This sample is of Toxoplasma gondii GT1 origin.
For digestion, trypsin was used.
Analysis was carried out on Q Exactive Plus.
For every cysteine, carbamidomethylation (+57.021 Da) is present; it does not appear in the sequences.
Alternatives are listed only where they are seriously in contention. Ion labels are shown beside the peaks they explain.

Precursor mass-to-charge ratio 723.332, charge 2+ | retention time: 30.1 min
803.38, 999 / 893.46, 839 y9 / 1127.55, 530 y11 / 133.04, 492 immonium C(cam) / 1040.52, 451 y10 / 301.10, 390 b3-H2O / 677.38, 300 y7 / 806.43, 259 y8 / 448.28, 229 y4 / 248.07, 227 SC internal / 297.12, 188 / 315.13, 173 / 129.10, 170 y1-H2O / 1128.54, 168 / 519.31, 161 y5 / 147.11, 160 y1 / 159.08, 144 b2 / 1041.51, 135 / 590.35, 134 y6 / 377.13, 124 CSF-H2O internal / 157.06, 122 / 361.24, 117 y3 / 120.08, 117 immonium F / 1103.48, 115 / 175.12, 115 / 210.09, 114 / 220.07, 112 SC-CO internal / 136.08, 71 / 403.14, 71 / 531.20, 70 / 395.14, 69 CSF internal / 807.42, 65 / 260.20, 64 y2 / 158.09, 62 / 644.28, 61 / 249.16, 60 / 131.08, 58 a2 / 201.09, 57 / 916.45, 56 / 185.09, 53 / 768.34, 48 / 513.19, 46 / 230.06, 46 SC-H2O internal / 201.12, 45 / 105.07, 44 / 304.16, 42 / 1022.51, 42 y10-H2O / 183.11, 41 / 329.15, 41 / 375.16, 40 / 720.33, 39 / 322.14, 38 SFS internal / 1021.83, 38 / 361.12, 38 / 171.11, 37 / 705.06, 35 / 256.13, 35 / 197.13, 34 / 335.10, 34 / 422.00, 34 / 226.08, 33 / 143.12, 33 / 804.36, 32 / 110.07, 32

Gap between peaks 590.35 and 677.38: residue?
Gap: 87.03 | Match: serine (S) | Residue mass: 87.03

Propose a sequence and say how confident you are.
ASCSFSESAASTIK
Confidence: 99%
Other candidates: none in contention

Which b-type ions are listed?
b2.

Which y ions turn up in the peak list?
y1, y2, y3, y4, y5, y6, y7, y8, y9, y10 and y11.

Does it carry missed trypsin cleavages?
None were missed.